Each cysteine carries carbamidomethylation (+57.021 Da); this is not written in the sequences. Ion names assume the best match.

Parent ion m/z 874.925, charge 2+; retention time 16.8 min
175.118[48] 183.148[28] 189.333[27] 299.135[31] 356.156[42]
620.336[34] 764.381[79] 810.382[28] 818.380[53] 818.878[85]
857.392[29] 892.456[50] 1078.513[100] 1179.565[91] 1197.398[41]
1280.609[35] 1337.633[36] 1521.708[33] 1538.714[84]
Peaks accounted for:
y(1) +R: 175.118
y(6): 620.336
y(8) +GS: 764.381
y(9) +Q: 892.456
y(11) +GE: 1078.513
y(12) +T: 1179.565
y(13) +T: 1280.609
y(14) +G: 1337.633
y(16) +SN: 1538.714
y(17)++ +P: 818.380
b(9): 857.392
y(16)-NH3: 1521.708
a(2): 183.148
int(PSN): 299.135
int(PSNG): 356.156
y(17)++ M+1: 818.878
Hits:
  LPSNGTTGEQGSSTGTVR | 99%
Elemental formula: C69H117N23O30 | Bonds covered: 10 of 17 | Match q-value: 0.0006 | Residues whose order the peaks leave open: S3-N4, G8-E9, G11-S12, S13-V17

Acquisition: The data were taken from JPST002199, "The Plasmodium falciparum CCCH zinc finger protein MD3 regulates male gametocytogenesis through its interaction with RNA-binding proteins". Recorded for this sample: organism: Plasmodium falciparum. The protease used was trypsin. Fragmentation technique: HCD.